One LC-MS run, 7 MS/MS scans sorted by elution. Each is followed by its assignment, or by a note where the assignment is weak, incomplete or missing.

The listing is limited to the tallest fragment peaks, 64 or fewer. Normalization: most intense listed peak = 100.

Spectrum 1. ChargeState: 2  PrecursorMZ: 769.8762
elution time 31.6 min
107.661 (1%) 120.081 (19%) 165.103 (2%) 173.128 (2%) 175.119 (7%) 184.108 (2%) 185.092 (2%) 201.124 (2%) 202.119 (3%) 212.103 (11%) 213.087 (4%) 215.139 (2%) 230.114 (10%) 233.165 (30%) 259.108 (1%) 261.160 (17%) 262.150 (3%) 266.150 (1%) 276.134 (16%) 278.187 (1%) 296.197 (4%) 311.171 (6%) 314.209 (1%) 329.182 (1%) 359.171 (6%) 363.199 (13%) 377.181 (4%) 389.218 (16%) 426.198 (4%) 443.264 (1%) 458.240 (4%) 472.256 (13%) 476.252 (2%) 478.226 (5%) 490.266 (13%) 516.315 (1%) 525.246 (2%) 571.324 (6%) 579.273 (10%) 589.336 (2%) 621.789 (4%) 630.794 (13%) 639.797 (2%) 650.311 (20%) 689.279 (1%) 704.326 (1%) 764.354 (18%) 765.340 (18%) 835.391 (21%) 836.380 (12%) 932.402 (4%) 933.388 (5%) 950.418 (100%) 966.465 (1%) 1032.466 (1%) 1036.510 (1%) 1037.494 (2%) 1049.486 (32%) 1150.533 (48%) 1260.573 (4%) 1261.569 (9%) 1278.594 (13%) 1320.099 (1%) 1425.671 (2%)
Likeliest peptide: IFQTVNAN(deam)ATDTSR
Certainty: 75%
Could also be: IFQTVN(deam)ANATDTSR (25%)
These differ only in where the modification sits.
Labelled peaks, taking the likeliest candidate:
107.661 (1%)[?] 120.081 (19%)[Imm-F] 165.103 (2%)[?] 173.128 (2%)[int(TV-CO)] 175.119 (7%)[y1] 184.108 (2%)[?] 185.092 (2%)[?] 201.124 (2%)[int(TV)] 202.119 (3%)[int(QT-CO)] 212.103 (11%)[int(QT-H2O)] 213.087 (4%)[?] 215.139 (2%)[?] 230.114 (10%)[int(QT)] 233.165 (30%)[a2] 259.108 (1%)[?] 261.160 (17%)[b2] 262.150 (3%)[y2] 266.150 (1%)[?] 276.134 (16%)[int(FQ)] 278.187 (1%)[?] 296.197 (4%)[?] 311.171 (6%)[int(QTV-H2O)] 314.209 (1%)[?] 329.182 (1%)[int(QTV)] 359.171 (6%)[int(FQT-H2O)] 363.199 (13%)[y3] 377.181 (4%)[int(FQT)] 389.218 (16%)[b3] 426.198 (4%)[?] 443.264 (1%)[?] 458.240 (4%)[?] 472.256 (13%)[b4-H2O] 476.252 (2%)[int(FQTV)] 478.226 (5%)[y4] 490.266 (13%)[b4] 516.315 (1%)[?] 525.246 (2%)[y10^2] 571.324 (6%)[b5-H2O] 579.273 (10%)[y5] 589.336 (2%)[b5] 621.789 (4%)[?] 630.794 (13%)[y12-H2O^2] 639.797 (2%)[y12^2] 650.311 (20%)[y6] 689.279 (1%)[?] 704.326 (1%)[y13-H2O^2] 764.354 (18%)[?] 765.340 (18%)[y7] 835.391 (21%)[?] 836.380 (12%)[y8] 932.402 (4%)[y9-H2O] 933.388 (5%)[y9-NH3] 950.418 (100%)[y9] 966.465 (1%)[?] 1032.466 (1%)[y10-NH3] 1036.510 (1%)[?] 1037.494 (2%)[?] 1049.486 (32%)[y10] 1150.533 (48%)[y11] 1260.573 (4%)[b12-NH3] 1261.569 (9%)[y12-NH3] 1278.594 (13%)[y12] 1320.099 (1%)[?] 1425.671 (2%)[y13]

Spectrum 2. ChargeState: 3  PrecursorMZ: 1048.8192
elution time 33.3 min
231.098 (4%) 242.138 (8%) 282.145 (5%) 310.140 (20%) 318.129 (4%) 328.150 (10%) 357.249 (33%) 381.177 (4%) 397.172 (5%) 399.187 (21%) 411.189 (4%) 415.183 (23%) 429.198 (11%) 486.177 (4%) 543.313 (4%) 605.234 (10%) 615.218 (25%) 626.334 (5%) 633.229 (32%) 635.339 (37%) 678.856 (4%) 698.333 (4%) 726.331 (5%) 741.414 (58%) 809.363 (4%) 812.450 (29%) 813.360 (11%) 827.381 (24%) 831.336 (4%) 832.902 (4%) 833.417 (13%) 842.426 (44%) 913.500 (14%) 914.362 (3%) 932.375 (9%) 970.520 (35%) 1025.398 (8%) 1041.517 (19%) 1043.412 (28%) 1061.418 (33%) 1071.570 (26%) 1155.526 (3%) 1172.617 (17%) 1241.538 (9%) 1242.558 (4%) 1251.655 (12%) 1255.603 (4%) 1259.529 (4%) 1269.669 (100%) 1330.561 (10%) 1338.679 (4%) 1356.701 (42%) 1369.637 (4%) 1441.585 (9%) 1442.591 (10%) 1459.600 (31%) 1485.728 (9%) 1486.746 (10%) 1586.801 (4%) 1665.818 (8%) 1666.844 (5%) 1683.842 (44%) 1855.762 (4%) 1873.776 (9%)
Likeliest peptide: AC(cam)GGGTEPTTEPTAEPTESPTTGTAPTGEPIK isolated at M+2
Certainty: 99%
Could also be: nothing close
Stretches of unproven order: A1-E7, P8-T9, P12-T13, T17-E18, P26-T27, G28-E29, P30-K32
Labelled peaks:
231.098 (4%)[int(TE)] 242.138 (8%)[?] 282.145 (5%)[?] 310.140 (20%)[int(TEP-H2O)] 318.129 (4%)[int(TES)] 328.150 (10%)[int(TEP)] 357.249 (33%)[y3] 381.177 (4%)[?] 397.172 (5%)[?] 399.187 (21%)[int(EPTA)] 411.189 (4%)[?] 415.183 (23%)[int(PTES)] 429.198 (11%)[int(TEPT)] 486.177 (4%)[b6-H2O] 543.313 (4%)[y5] 605.234 (10%)[a7] 615.218 (25%)[b7-H2O] 626.334 (5%)[y13-H2O^2] 633.229 (32%)[b7] 635.339 (37%)[y13^2] 678.856 (4%)[y14^2] 698.333 (4%)[?] 726.331 (5%)[?] 741.414 (58%)[y7] 809.363 (4%)[?] 812.450 (29%)[y8] 813.360 (11%)[?] 827.381 (24%)[?] 831.336 (4%)[b9] 832.902 (4%)[?] 833.417 (13%)[y17-H2O^2] 842.426 (44%)[y17^2] 913.500 (14%)[y9] 914.362 (3%)[b10-H2O] 932.375 (9%)[b10] 970.520 (35%)[y10] 1025.398 (8%)[?] 1041.517 (19%)[y21^2] 1043.412 (28%)[b11-H2O] 1061.418 (33%)[b11] 1071.570 (26%)[y11] 1155.526 (3%)[?] 1172.617 (17%)[y12] 1241.538 (9%)[?] 1242.558 (4%)[?] 1251.655 (12%)[y13-H2O] 1255.603 (4%)[y25^2] 1259.529 (4%)[b13] 1269.669 (100%)[y13] 1330.561 (10%)[b14] 1338.679 (4%)[y14-H2O] 1356.701 (42%)[y14] 1369.637 (4%)[?] 1441.585 (9%)[b15-H2O] 1442.591 (10%)[b15-H2O 13C] 1459.600 (31%)[b15] 1485.728 (9%)[?] 1486.746 (10%)[?] 1586.801 (4%)[y16] 1665.818 (8%)[?] 1666.844 (5%)[?] 1683.842 (44%)[y17] 1855.762 (4%)[b19-H2O] 1873.776 (9%)[b19]

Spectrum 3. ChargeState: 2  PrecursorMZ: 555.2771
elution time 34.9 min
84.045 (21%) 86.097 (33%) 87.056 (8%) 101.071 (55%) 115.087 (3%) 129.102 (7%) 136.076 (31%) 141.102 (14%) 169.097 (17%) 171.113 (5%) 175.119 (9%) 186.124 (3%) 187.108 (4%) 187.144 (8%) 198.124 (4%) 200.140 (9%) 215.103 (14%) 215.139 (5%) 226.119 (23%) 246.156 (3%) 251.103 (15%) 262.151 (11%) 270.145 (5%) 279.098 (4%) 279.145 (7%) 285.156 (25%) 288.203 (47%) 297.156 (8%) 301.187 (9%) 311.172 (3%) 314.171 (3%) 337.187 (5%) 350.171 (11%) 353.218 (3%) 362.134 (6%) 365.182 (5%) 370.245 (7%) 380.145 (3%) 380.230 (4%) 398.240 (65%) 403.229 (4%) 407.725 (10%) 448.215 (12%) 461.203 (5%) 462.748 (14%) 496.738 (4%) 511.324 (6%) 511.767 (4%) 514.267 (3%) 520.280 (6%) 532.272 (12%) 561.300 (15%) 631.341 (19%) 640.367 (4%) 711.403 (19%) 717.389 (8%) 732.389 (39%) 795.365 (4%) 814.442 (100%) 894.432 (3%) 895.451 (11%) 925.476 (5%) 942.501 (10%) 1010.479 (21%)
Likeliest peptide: VN(deam)YTVEDIR
Certainty: 99%
Could also be: nothing close
Stretches of unproven order: none
Labelled peaks:
84.045 (21%)[Imm-E-H2O] 86.097 (33%)[Imm-L/I] 87.056 (8%)[?] 101.071 (55%)[?] 115.087 (3%)[?] 129.102 (7%)[?] 136.076 (31%)[Imm-Y] 141.102 (14%)[?] 169.097 (17%)[?] 171.113 (5%)[?] 175.119 (9%)[y1] 186.124 (3%)[?] 187.108 (4%)[a2] 187.144 (8%)[?] 198.124 (4%)[?] 200.140 (9%)[?] 215.103 (14%)[b2] 215.139 (5%)[?] 226.119 (23%)[?] 246.156 (3%)[?] 251.103 (15%)[?] 262.151 (11%)[?] 270.145 (5%)[?] 279.098 (4%)[?] 279.145 (7%)[?] 285.156 (25%)[?] 288.203 (47%)[y2] 297.156 (8%)[?] 301.187 (9%)[?] 311.172 (3%)[?] 314.171 (3%)[?] 337.187 (5%)[?] 350.171 (11%)[a3] 353.218 (3%)[?] 362.134 (6%)[int(N(deam)YT-H2O)] 365.182 (5%)[?] 370.245 (7%)[?] 380.145 (3%)[int(N(deam)YT)] 380.230 (4%)[?] 398.240 (65%)[?] 403.229 (4%)[y3] 407.725 (10%)[?] 448.215 (12%)[?] 461.203 (5%)[b4-H2O] 462.748 (14%)[?] 496.738 (4%)[y8-H2O^2] 511.324 (6%)[?] 511.767 (4%)[?] 514.267 (3%)[y4-H2O] 520.280 (6%)[?] 532.272 (12%)[y4] 561.300 (15%)[?] 631.341 (19%)[y5] 640.367 (4%)[?] 711.403 (19%)[?] 717.389 (8%)[?] 732.389 (39%)[y6] 795.365 (4%)[?] 814.442 (100%)[?] 894.432 (3%)[?] 895.451 (11%)[y7] 925.476 (5%)[?] 942.501 (10%)[?] 1010.479 (21%)[y8]

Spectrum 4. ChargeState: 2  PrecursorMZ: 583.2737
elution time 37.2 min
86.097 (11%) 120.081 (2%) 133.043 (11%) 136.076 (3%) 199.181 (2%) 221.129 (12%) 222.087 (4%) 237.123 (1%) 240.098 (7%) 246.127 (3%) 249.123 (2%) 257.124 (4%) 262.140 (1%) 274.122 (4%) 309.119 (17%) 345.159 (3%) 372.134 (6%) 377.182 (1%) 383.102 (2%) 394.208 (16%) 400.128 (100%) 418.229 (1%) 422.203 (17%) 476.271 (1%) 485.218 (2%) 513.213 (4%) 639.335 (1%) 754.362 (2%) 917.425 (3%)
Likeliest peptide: TFYN(deam)YTIDK
Certainty: 90%
Could also be: nothing close
Stretches of unproven order: T1-F2, T6-I7, D8-K9
Labelled peaks:
86.097 (11%)[Imm-L/I] 120.081 (2%)[Imm-F] 133.043 (11%)[?] 136.076 (3%)[Imm-Y] 199.181 (2%)[?] 221.129 (12%)[a2] 222.087 (4%)[?] 237.123 (1%)[?] 240.098 (7%)[?] 246.127 (3%)[?] 249.123 (2%)[b2] 257.124 (4%)[?] 262.140 (1%)[y2] 274.122 (4%)[?] 309.119 (17%)[?] 345.159 (3%)[?] 372.134 (6%)[?] 377.182 (1%)[?] 383.102 (2%)[?] 394.208 (16%)[?] 400.128 (100%)[?] 418.229 (1%)[?] 422.203 (17%)[?] 476.271 (1%)[y4] 485.218 (2%)[?] 513.213 (4%)[?] 639.335 (1%)[y5] 754.362 (2%)[y6] 917.425 (3%)[y7]

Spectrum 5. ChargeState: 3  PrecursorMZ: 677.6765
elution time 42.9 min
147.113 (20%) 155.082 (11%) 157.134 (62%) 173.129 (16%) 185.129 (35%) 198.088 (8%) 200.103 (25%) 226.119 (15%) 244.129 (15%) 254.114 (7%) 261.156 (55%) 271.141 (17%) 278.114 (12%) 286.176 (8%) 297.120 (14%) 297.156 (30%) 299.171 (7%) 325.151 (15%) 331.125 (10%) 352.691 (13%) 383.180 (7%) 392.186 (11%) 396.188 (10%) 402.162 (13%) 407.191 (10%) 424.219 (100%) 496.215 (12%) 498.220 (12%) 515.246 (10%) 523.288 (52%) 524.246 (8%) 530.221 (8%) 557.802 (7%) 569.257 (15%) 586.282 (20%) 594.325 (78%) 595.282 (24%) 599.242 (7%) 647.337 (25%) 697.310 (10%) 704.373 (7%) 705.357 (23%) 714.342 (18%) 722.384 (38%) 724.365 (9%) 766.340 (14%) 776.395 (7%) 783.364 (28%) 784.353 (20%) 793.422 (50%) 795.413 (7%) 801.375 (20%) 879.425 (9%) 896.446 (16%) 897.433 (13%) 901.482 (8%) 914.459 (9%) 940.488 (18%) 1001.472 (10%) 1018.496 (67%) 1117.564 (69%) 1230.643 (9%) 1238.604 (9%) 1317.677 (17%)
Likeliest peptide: ALTDNAQSLVN(-nh3)GAAQAVYNK
Certainty: 70%
Could also be: nothing close
Labelled peaks:
147.113 (20%)[y1] 155.082 (11%)[?] 157.134 (62%)[a2] 173.129 (16%)[?] 185.129 (35%)[b2] 198.088 (8%)[?] 200.103 (25%)[int(AQ)] 226.119 (15%)[?] 244.129 (15%)[y2-NH3] 254.114 (7%)[int(VN(-nh3)G)] 261.156 (55%)[y2] 271.141 (17%)[int(AAQ)] 278.114 (12%)[int(YN)] 286.176 (8%)[b3] 297.120 (14%)[int(N(-nh3)GAA)] 297.156 (30%)[?] 299.171 (7%)[int(QAV)] 325.151 (15%)[int(VN(-nh3)GA)] 331.125 (10%)[int(TDN)] 352.691 (13%)[?] 383.180 (7%)[?] 392.186 (11%)[?] 396.188 (10%)[?] 402.162 (13%)[int(TDNA)] 407.191 (10%)[y3-NH3] 424.219 (100%)[y3] 496.215 (12%)[?] 498.220 (12%)[b5-NH3] 515.246 (10%)[b5] 523.288 (52%)[y4] 524.246 (8%)[?] 530.221 (8%)[?] 557.802 (7%)[?] 569.257 (15%)[b6-NH3] 586.282 (20%)[b6] 594.325 (78%)[y5] 595.282 (24%)[?] 599.242 (7%)[?] 647.337 (25%)[?] 697.310 (10%)[b7-NH3] 704.373 (7%)[?] 705.357 (23%)[y6-NH3] 714.342 (18%)[b7] 722.384 (38%)[y6] 724.365 (9%)[?] 766.340 (14%)[?] 776.395 (7%)[y7-NH3] 783.364 (28%)[b8-H2O] 784.353 (20%)[b8-NH3] 793.422 (50%)[y7] 795.413 (7%)[?] 801.375 (20%)[b8] 879.425 (9%)[?] 896.446 (16%)[b9-H2O] 897.433 (13%)[b9-NH3] 901.482 (8%)[?] 914.459 (9%)[b9] 940.488 (18%)[?] 1001.472 (10%)[y10-NH3] 1018.496 (67%)[y10] 1117.564 (69%)[y11] 1230.643 (9%)[y12] 1238.604 (9%)[b13] 1317.677 (17%)[y13]

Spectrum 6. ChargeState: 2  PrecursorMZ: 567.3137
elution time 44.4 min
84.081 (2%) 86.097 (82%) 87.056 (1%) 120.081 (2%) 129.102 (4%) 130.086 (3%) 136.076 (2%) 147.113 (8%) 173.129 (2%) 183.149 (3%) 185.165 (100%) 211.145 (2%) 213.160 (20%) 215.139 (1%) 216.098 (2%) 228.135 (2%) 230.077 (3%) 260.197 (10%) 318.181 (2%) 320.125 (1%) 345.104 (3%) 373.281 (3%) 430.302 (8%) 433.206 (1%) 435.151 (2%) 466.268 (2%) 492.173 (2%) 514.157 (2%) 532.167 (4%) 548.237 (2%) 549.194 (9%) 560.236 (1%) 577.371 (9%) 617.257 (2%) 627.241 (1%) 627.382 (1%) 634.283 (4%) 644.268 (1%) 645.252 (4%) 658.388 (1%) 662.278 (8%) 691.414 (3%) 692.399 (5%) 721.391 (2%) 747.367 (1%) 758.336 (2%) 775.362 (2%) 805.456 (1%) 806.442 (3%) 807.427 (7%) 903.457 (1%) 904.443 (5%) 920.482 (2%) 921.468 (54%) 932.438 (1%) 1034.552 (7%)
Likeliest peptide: VINDN(deam)FGIIK
Certainty: 90%
Could also be: VIN(deam)DNFGIIK (5%)
These differ only in where the modification sits.
Stretches of unproven order: none
Labelled peaks, taking the likeliest candidate:
84.081 (2%)[Imm-K-NH3] 86.097 (82%)[Imm-L/I] 87.056 (1%)[Imm-N] 120.081 (2%)[Imm-F] 129.102 (4%)[y1-H2O] 130.086 (3%)[y1-NH3] 136.076 (2%)[?] 147.113 (8%)[y1] 173.129 (2%)[?] 183.149 (3%)[?] 185.165 (100%)[a2] 211.145 (2%)[?] 213.160 (20%)[b2] 215.139 (1%)[?] 216.098 (2%)[?] 228.135 (2%)[int(IN)] 230.077 (3%)[int(ND)] 260.197 (10%)[y2] 318.181 (2%)[int(FGI)] 320.125 (1%)[int(N(deam)FG)] 345.104 (3%)[int(NDN(deam))] 373.281 (3%)[y3] 430.302 (8%)[y4] 433.206 (1%)[int(N(deam)FGI)] 435.151 (2%)[int(DN(deam)FG)] 466.268 (2%)[?] 492.173 (2%)[int(NDN(deam)F)] 514.157 (2%)[?] 532.167 (4%)[?] 548.237 (2%)[?] 549.194 (9%)[?] 560.236 (1%)[?] 577.371 (9%)[y5] 617.257 (2%)[?] 627.241 (1%)[?] 627.382 (1%)[?] 634.283 (4%)[?] 644.268 (1%)[?] 645.252 (4%)[?] 658.388 (1%)[?] 662.278 (8%)[?] 691.414 (3%)[?] 692.399 (5%)[y6] 721.391 (2%)[?] 747.367 (1%)[?] 758.336 (2%)[?] 775.362 (2%)[?] 805.456 (1%)[?] 806.442 (3%)[?] 807.427 (7%)[y7] 903.457 (1%)[y8-H2O] 904.443 (5%)[y8-NH3] 920.482 (2%)[?] 921.468 (54%)[y8] 932.438 (1%)[?] 1034.552 (7%)[y9]

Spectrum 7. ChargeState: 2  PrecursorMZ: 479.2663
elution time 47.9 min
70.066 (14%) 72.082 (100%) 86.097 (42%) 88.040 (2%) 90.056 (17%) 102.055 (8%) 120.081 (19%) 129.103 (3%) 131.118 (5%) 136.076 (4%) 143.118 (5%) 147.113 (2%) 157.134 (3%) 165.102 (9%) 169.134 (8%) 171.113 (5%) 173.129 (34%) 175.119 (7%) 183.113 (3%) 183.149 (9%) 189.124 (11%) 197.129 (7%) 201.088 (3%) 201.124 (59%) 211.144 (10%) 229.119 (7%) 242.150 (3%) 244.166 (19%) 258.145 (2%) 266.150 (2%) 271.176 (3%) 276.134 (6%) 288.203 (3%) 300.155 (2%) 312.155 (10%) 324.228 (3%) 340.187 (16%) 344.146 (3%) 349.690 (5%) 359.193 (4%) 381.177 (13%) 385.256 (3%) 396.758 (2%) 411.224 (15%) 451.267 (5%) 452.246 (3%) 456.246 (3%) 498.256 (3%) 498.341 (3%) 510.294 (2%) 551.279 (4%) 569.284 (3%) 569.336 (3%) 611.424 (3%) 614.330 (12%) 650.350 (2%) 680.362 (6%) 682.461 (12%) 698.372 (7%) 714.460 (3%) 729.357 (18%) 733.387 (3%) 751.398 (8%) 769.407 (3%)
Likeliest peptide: SLGTPIEAVA
Certainty: 99%
Could also be: nothing close
Stretches of unproven order: S1-L2
Labelled peaks:
70.066 (14%)[Imm-P] 72.082 (100%)[Imm-V] 86.097 (42%)[Imm-L/I] 88.040 (2%)[?] 90.056 (17%)[y1] 102.055 (8%)[Imm-E] 120.081 (19%)[?] 129.103 (3%)[?] 131.118 (5%)[?] 136.076 (4%)[?] 143.118 (5%)[?] 147.113 (2%)[?] 157.134 (3%)[?] 165.102 (9%)[?] 169.134 (8%)[?] 171.113 (5%)[y2-H2O] 173.129 (34%)[a2] 175.119 (7%)[?] 183.113 (3%)[b2-H2O] 183.149 (9%)[int(PI-CO)] 189.124 (11%)[y2] 197.129 (7%)[?] 201.088 (3%)[int(EA)] 201.124 (59%)[b2] 211.144 (10%)[int(PI)] 229.119 (7%)[?] 242.150 (3%)[y3-H2O] 244.166 (19%)[?] 258.145 (2%)[b3] 266.150 (2%)[?] 271.176 (3%)[?] 276.134 (6%)[?] 288.203 (3%)[?] 300.155 (2%)[int(EAV)] 312.155 (10%)[?] 324.228 (3%)[?] 340.187 (16%)[int(PIE)] 344.146 (3%)[?] 349.690 (5%)[?] 359.193 (4%)[b4] 381.177 (13%)[?] 385.256 (3%)[?] 396.758 (2%)[?] 411.224 (15%)[int(PIEA)] 451.267 (5%)[?] 452.246 (3%)[?] 456.246 (3%)[b5] 498.256 (3%)[?] 498.341 (3%)[?] 510.294 (2%)[int(PIEAV)] 551.279 (4%)[?] 569.284 (3%)[?] 569.336 (3%)[b6] 611.424 (3%)[?] 614.330 (12%)[?] 650.350 (2%)[?] 680.362 (6%)[b7-H2O] 682.461 (12%)[?] 698.372 (7%)[b7] 714.460 (3%)[?] 729.357 (18%)[?] 733.387 (3%)[?] 751.398 (8%)[b8-H2O] 769.407 (3%)[b8]

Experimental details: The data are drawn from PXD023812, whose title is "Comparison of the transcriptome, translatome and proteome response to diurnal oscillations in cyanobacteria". The sample material stems from Synechocystis sp. PCC 6803 substr. GT-I. Sample conditions: strain: PCC 6803 substrain GT-I; material: cells; medium: BG-11; setting: turbidostat photobioreactor, artificial day-night light regime, 7% CO2. Protein digestion was performed with trypsin. Instrument and fragmentation method: Q Exactive HF, HCD.